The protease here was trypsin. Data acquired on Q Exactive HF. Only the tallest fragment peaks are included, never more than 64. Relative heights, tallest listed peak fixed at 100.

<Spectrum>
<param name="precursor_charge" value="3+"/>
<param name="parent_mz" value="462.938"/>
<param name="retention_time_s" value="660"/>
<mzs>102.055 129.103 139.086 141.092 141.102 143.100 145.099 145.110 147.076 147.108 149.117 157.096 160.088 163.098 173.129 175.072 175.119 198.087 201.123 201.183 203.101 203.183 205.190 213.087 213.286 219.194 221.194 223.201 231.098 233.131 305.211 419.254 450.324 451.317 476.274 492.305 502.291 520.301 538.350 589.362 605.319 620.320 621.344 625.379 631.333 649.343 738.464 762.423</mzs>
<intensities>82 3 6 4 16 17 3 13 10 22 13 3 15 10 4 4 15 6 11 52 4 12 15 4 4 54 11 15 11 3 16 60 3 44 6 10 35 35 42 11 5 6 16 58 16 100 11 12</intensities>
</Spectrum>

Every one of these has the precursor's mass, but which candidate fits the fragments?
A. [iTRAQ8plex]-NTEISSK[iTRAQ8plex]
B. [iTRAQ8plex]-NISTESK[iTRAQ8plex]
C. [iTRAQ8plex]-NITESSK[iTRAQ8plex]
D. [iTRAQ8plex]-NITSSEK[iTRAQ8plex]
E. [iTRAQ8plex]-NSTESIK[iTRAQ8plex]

A, [iTRAQ8plex]-NTEISSK[iTRAQ8plex]. Totals of matched b and y ions: 8 for A, 3 for B, 5 for C, 2 for D and 2 for E.

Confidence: 99%
Annotated peaks: 102.055 -> imm E, 147.076 -> internal SS-CO, 173.129 -> internal IS-CO, 175.072 -> internal SS, 201.123 -> internal IS, 203.101 -> internal TE-CO, 213.087 -> internal TE-H2O, 231.098 -> internal TE, 305.211 -> tag ion, 419.254 -> b1, 451.317 -> y1, 492.305 -> a2, 502.291 -> b2-H2O, 520.301 -> b2, 538.350 -> y2, 621.344 -> a3, 625.379 -> y3, 631.333 -> b3-H2O, 649.343 -> b3, 738.464 -> y4, 762.423 -> b4